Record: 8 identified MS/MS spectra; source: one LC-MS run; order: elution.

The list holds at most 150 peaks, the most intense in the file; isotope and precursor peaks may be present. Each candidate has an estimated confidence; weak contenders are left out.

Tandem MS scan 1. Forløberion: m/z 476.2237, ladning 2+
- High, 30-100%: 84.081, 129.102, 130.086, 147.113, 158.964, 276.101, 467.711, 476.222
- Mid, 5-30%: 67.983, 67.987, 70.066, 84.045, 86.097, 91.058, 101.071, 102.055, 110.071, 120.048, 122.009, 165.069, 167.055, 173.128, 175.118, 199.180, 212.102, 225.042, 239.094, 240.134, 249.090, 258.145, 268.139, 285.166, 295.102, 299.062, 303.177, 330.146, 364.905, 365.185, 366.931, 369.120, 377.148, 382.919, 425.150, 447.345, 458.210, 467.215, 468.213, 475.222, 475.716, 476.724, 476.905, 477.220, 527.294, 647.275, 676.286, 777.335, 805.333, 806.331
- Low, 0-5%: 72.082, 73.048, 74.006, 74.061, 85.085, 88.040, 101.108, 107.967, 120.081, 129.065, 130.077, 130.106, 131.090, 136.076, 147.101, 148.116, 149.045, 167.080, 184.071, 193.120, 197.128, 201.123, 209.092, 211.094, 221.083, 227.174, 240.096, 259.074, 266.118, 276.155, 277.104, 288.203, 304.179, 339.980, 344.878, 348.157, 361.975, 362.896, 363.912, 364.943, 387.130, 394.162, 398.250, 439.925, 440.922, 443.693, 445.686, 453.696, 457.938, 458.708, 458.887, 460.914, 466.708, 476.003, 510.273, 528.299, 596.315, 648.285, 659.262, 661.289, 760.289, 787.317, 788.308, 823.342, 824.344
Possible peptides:
1. QRLEC[+45.9877]EK	0.90
Marked peaks: {"84.045": "Imm-E-H2O", "84.081": "Imm-K-NH3", "85.085": "Imm-K-NH3 13C", "86.097": "Imm-L/I", "101.071": "a1", "101.108": "Imm-K", "102.055": "Imm-E", "129.102": "y1-H2O", "130.086": "y1-NH3", "130.106": "y1-H2O 13C", "131.090": "y1-NH3 13C", "147.113": "y1", "148.116": "y1 13C", "258.145": "y2-H2O", "268.139": "b2-NH3", "276.155": "y2", "285.166": "b2", "394.162": "b6-H2O^2", "398.250": "b3", "425.150": "y3", "467.215": "prec-H2O^2", "467.711": "prec-NH3^2", "468.213": "prec-NH3^2 13C", "476.222": "prec^2", "476.724": "prec^2 13C", "477.220": "prec^2 13C2", "527.294": "b4", "528.299": "b4 13C", "659.262": "b5-NH3", "676.286": "b5", "777.335": "a6", "787.317": "b6-H2O", "788.308": "b6-NH3", "805.333": "b6", "806.331": "b6 13C"}

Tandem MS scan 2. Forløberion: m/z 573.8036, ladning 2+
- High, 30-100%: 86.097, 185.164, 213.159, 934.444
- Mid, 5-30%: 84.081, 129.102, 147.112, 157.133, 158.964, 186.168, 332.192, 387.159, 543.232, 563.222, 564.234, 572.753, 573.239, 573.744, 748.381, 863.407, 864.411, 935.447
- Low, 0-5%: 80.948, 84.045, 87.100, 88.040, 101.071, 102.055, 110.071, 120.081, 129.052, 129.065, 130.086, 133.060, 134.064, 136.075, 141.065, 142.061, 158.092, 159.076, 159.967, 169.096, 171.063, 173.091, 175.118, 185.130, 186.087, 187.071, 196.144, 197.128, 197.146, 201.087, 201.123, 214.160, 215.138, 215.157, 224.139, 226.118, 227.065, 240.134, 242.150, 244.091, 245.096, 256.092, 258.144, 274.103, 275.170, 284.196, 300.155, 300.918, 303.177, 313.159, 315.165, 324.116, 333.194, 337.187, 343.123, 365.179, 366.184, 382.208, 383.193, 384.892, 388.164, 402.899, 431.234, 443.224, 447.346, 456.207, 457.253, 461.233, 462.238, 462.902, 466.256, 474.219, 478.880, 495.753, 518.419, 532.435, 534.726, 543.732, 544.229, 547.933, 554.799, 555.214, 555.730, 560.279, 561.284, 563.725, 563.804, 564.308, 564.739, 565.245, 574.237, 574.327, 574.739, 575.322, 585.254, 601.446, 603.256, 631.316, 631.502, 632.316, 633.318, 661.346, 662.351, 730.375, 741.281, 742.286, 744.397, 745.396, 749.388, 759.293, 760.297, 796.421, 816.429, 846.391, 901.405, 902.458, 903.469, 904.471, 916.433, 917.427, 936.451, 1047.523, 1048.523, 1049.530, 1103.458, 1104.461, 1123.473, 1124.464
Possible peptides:
1. VLADSSLEGQK	0.99
Share of listed intensity explained: 65%
Marked peaks: {"84.045": "Imm-E-H2O", "84.081": "Imm-K-NH3", "86.097": "Imm-L/I", "87.100": "Imm-L/I 13C", "88.040": "Imm-D", "101.071": "Imm-Q", "102.055": "Imm-E", "129.102": "y1-H2O", "130.086": "y1-NH3", "147.112": "y1", "157.133": "internal-LA-CO", "158.092": "internal-GQ-CO", "159.076": "internal-AD-CO", "185.130": "internal-LA", "185.164": "a2", "186.087": "internal-GQ", "186.168": "a2 13C", "187.071": "internal-AD", "201.123": "internal-SL", "213.159": "b2", "214.160": "b2 13C", "256.092": "internal-ADS-H2O", "258.144": "y2-NH3", "274.103": "internal-ADS", "275.170": "y2", "284.196": "b3", "300.155": "internal-LAD", "315.165": "y3-NH3", "332.192": "y3", "333.194": "y3 13C", "443.224": "y4-H2O", "461.233": "y4", "462.238": "y4 13C", "661.346": "y6", "662.351": "y6 13C", "730.375": "y7-H2O", "748.381": "y7", "749.388": "y7 13C", "863.407": "y8", "864.411": "y8 13C", "916.433": "y9-H2O", "934.444": "y9", "935.447": "y9 13C", "936.451": "y9 13C2", "1047.523": "y10", "1048.523": "y10 13C", "1049.530": "y10 13C2"}

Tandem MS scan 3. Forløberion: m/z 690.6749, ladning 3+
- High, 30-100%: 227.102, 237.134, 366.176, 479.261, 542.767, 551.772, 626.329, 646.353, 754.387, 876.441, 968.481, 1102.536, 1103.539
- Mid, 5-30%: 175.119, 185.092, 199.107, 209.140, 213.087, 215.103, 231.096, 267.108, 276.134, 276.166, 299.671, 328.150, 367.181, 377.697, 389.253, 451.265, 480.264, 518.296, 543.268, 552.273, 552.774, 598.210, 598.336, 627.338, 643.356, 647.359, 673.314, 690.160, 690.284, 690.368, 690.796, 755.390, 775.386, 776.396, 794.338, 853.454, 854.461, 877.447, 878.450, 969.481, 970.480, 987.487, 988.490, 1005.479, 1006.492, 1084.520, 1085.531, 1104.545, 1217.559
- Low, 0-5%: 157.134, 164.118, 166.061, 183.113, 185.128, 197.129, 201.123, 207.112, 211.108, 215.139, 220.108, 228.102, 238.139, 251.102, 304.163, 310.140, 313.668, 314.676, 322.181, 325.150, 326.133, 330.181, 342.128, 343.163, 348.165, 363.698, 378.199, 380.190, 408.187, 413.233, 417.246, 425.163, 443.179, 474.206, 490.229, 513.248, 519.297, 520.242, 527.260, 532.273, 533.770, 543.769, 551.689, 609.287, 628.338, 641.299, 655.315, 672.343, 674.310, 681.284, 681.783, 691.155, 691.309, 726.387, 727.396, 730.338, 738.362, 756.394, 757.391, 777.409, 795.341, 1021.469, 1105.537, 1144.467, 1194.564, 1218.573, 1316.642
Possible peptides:
1. VHEIFQVDPETEQEITR	0.99
Share of listed intensity explained: 82%
Marked peaks: {"175.119": "y1", "185.092": "internal-DP-CO", "197.129": "internal-IT-H2O", "199.107": "internal-PE-CO", "209.140": "a2", "213.087": "internal-DP", "215.103": "internal-VD", "215.139": "internal-IT", "227.102": "internal-PE", "231.096": "internal-ET", "237.134": "b2", "238.139": "b2 13C", "267.108": "internal-HE", "276.134": "internal-FQ", "276.166": "y2", "310.140": "internal-PET-H2O", "313.668": "b5^2", "314.676": "y5-H2O^2", "328.150": "internal-PET", "342.128": "internal-DPE", "343.163": "internal-QVD", "348.165": "b3-H2O", "366.176": "b3", "367.181": "b3 13C", "377.697": "b6^2", "378.199": "b6^2 13C", "380.190": "internal-HEI", "389.253": "y3", "443.179": "internal-DPET", "451.265": "a4", "479.261": "b4", "480.264": "b4 13C", "490.229": "internal-FQVD", "518.296": "y4", "519.297": "y4 13C", "527.260": "internal-HEIF", "542.767": "y9-H2O^2", "543.268": "y9-H2O^2 13C", "543.769": "y9-H2O^2 13C2", "551.772": "y9^2", "552.273": "y9^2 13C", "552.774": "y9^2 13C2", "598.336": "a5", "609.287": "y10^2", "626.329": "b5", "627.338": "b5 13C", "628.338": "b5 13C2", "646.353": "y5", "647.359": "y5 13C", "726.387": "a6", "727.396": "a6 13C", "754.387": "b6", "755.390": "b6 13C", "756.394": "b6 13C2", "757.391": "b6 13C3", "775.386": "y6", "776.396": "y6 13C", "853.454": "b7", "854.461": "b7 13C", "876.441": "y7", "877.447": "y7 13C", "878.450": "y7 13C2", "968.481": "b8", "969.481": "b8 13C", "970.480": "b8 13C2", "1005.479": "y8", "1084.520": "y9-H2O", "1085.531": "y9-H2O 13C", "1102.536": "y9", "1103.539": "y9 13C", "1104.545": "y9 13C2", "1217.559": "y10", "1316.642": "y11"}

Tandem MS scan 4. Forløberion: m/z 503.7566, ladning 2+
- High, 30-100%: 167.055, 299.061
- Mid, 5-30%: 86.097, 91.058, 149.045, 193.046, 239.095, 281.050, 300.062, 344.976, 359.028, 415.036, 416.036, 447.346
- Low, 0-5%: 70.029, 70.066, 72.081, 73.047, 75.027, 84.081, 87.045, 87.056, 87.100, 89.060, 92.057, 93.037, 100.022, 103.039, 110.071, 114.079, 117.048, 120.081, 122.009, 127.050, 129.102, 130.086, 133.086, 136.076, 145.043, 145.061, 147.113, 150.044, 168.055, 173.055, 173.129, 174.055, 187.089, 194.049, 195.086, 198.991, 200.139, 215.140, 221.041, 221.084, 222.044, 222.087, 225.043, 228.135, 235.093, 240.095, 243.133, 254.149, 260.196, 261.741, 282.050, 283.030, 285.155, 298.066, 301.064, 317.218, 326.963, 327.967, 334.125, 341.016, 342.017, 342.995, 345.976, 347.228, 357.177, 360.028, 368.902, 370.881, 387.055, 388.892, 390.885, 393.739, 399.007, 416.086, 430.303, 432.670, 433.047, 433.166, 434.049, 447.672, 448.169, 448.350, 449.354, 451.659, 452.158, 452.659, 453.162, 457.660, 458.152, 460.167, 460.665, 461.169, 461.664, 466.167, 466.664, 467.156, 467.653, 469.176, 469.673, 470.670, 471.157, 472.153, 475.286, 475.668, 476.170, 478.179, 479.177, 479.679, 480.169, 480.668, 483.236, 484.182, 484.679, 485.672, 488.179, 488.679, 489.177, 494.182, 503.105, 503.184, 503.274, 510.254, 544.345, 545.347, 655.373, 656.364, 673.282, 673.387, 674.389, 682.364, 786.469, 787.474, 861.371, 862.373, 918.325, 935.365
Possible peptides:
1. AC[+45.9877]LENLGLK	0.90
Marked peaks: {"84.081": "Imm-K-NH3", "86.097": "Imm-L/I", "87.056": "Imm-N", "87.100": "Imm-L/I 13C", "129.102": "y1-H2O", "130.086": "y1-NH3", "147.113": "y1", "193.046": "a2", "194.049": "a2 13C", "221.041": "b2", "222.044": "b2 13C", "260.196": "y2", "317.218": "y3", "334.125": "b3", "393.739": "y7^2", "430.303": "y4", "544.345": "y5", "545.347": "y5 13C", "655.373": "y6-H2O", "656.364": "y6-NH3", "673.387": "y6", "674.389": "y6 13C", "786.469": "y7", "787.474": "y7 13C"}

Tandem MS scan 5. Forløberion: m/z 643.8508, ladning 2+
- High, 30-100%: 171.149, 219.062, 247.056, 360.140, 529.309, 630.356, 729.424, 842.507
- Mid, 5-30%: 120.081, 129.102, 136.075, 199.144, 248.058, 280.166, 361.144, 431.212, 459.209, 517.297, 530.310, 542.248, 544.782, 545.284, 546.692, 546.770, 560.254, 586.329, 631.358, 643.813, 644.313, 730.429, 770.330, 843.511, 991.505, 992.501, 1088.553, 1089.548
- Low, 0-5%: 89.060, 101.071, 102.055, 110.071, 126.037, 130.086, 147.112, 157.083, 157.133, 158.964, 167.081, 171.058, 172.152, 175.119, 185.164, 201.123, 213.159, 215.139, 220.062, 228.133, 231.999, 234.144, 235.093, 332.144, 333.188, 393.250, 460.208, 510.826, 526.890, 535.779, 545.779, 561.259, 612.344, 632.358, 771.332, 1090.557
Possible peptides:
1. VVPC[+45.9877]LVTPVTGR	0.90
Marked peaks: {"171.149": "a2", "172.152": "a2 13C", "175.119": "y1", "185.164": "internal-LV-CO", "199.144": "b2", "201.123": "internal-VT", "213.159": "internal-LV", "219.062": "internal-PC[+45.9877]-CO", "247.056": "internal-PC[+45.9877]", "248.058": "internal-PC[+45.9877] 13C", "333.188": "y3", "360.140": "internal-PC[+45.9877]L", "361.144": "internal-PC[+45.9877]L 13C", "459.209": "internal-VPC[+45.9877]L", "529.309": "y5", "530.310": "y5 13C", "535.779": "y10-H2O^2", "544.782": "y10^2", "545.284": "y10^2 13C", "560.254": "internal-PC[+45.9877]LVT", "561.259": "internal-PC[+45.9877]LVT 13C", "612.344": "y6-H2O", "630.356": "y6", "631.358": "y6 13C", "632.358": "y6 13C2", "729.424": "y7", "730.429": "y7 13C", "842.507": "y8", "843.511": "y8 13C", "991.505": "y9", "992.501": "y9 13C", "1088.553": "y10", "1089.548": "y10 13C", "1090.557": "y10 13C2"}

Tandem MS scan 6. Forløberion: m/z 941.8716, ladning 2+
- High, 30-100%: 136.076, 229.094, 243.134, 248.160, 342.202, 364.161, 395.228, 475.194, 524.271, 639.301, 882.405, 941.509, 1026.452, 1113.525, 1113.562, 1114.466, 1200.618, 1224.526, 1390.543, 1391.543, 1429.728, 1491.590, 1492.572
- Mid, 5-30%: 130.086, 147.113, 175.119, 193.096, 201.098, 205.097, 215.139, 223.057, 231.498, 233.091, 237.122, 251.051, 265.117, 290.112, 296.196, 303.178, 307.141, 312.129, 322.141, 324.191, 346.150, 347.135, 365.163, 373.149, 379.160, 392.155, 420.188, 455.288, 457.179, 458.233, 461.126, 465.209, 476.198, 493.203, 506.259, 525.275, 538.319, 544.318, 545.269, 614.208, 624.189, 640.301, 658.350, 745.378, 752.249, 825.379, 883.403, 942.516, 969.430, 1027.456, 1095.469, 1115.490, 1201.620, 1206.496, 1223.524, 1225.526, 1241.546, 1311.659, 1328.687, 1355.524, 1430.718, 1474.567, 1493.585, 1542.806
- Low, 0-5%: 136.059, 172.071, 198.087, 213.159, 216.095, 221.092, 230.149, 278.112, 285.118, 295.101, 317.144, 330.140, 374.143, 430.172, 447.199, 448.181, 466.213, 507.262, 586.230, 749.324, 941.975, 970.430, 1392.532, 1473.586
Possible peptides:
1. GGGGYTC[+45.9877]QSGSGWDEFTK	0.90
Marked peaks: {"130.086": "y1-NH3", "136.076": "Imm-Y", "147.113": "y1", "172.071": "b3", "193.096": "internal-GY-CO", "201.098": "a4", "221.092": "internal-GY", "223.057": "internal-TC[+45.9877]-CO", "229.094": "b4", "230.149": "y2-H2O", "237.122": "internal-YT-CO", "248.160": "y2", "251.051": "internal-TC[+45.9877]", "265.117": "internal-YT", "278.112": "internal-GGY", "322.141": "internal-GYT", "364.161": "a5", "365.163": "a5 13C", "374.143": "b5-H2O", "379.160": "internal-GGYT", "392.155": "b5", "395.228": "y3", "465.209": "a6", "466.213": "a6 13C", "475.194": "b6-H2O", "476.198": "b6-H2O 13C", "493.203": "b6", "506.259": "y4-H2O", "507.262": "y4-H2O 13C", "524.271": "y4", "525.275": "y4 13C", "624.189": "b7-H2O", "639.301": "y5", "640.301": "y5 13C", "752.249": "b8-H2O", "825.379": "y6", "882.405": "y7", "883.403": "y7 13C", "969.430": "y8", "970.430": "y8 13C", "1026.452": "y9", "1027.456": "y9 13C", "1095.469": "y10-H2O", "1223.524": "y11-H2O", "1224.526": "y11-NH3", "1225.526": "y11-NH3 13C", "1241.546": "y11", "1390.543": "y12", "1391.543": "y12 13C", "1473.586": "y13-H2O", "1474.567": "y13-NH3", "1491.590": "y13"}

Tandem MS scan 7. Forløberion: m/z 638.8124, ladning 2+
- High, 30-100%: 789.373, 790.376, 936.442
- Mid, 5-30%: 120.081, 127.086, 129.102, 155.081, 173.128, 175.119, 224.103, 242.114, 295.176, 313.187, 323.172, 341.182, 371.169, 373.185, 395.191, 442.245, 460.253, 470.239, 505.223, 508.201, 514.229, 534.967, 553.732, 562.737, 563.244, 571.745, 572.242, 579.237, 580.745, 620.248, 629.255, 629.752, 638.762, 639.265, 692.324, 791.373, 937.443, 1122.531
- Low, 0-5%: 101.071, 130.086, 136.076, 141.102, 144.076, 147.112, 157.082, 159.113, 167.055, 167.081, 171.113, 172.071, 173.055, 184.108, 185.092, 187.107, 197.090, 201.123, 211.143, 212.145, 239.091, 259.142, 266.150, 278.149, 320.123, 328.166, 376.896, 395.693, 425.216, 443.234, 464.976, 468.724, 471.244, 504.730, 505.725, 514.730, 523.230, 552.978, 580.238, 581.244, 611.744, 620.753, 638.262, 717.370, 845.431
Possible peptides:
1. GPSVFPLAPC[+45.9877]SR	0.90
Marked peaks: {"120.081": "Imm-F", "127.086": "a2", "155.081": "b2", "159.113": "internal-SV-CO", "167.081": "internal-PS-H2O", "175.119": "y1", "185.092": "internal-PS", "187.107": "internal-SV", "211.143": "internal-PL", "224.103": "b3-H2O", "242.114": "b3", "313.187": "a4", "323.172": "b4-H2O", "341.182": "b4", "395.191": "y7^2", "395.693": "y7^2 13C", "468.724": "y8^2", "470.239": "b5-H2O", "471.244": "b5-H2O 13C", "508.201": "y4", "579.237": "y5", "580.238": "y5 13C", "692.324": "y6", "789.373": "y7", "790.376": "y7 13C", "791.373": "y7 13C2", "936.442": "y8", "937.443": "y8 13C"}

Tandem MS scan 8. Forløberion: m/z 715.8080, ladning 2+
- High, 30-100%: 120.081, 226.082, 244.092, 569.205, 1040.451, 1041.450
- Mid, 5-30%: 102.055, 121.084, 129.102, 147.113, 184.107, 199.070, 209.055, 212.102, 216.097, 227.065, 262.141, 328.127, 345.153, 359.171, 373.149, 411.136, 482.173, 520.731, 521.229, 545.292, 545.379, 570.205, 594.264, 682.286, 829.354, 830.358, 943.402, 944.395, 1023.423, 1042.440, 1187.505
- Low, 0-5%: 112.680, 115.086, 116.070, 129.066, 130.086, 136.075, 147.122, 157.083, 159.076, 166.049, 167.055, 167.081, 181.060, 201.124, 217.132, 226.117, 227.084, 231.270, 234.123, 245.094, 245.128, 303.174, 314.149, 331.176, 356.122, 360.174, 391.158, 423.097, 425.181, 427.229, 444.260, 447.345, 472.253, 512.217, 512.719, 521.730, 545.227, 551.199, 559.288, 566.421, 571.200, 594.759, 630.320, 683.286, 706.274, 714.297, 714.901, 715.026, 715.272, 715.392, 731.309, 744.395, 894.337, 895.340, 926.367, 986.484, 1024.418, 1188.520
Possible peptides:
1. ENFPNFLSAC[+45.9877]DK	0.90
Marked peaks: {"102.055": "a1", "120.081": "Imm-F", "121.084": "Imm-F 13C", "129.102": "y1-H2O", "130.086": "y1-NH3", "147.113": "y1", "159.076": "internal-SA", "184.107": "internal-PN-CO", "201.124": "internal-LS", "212.102": "internal-PN", "216.097": "a2", "217.132": "internal-FP-CO", "226.082": "b2-H2O", "227.065": "b2-NH3", "227.084": "b2-H2O 13C", "244.092": "b2", "245.094": "b2 13C", "245.128": "internal-FP", "262.141": "y2", "359.171": "internal-NFP", "360.174": "internal-NFP 13C", "373.149": "b3-H2O", "391.158": "b3", "411.136": "y3", "423.097": "internal-SAC[+45.9877]D", "472.253": "internal-PNFL", "482.173": "y4", "512.217": "y9-NH3^2", "512.719": "y9-NH3^2 13C", "520.731": "y9^2", "521.229": "y9^2 13C", "521.730": "y9^2 13C2", "551.199": "y5-H2O", "559.288": "internal-PNFLS", "569.205": "y5", "570.205": "y5 13C", "594.264": "y10^2", "630.320": "internal-PNFLSA", "682.286": "y6", "683.286": "y6 13C", "731.309": "b6-H2O", "829.354": "y7", "830.358": "y7 13C", "926.367": "y8-NH3", "943.402": "y8", "1023.423": "y9-NH3", "1024.418": "y9-NH3 13C", "1040.451": "y9", "1041.450": "y9 13C", "1187.505": "y10"}

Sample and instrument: The digestion used trypsin. Instrument = Q Exactive; fragmentation = HCD.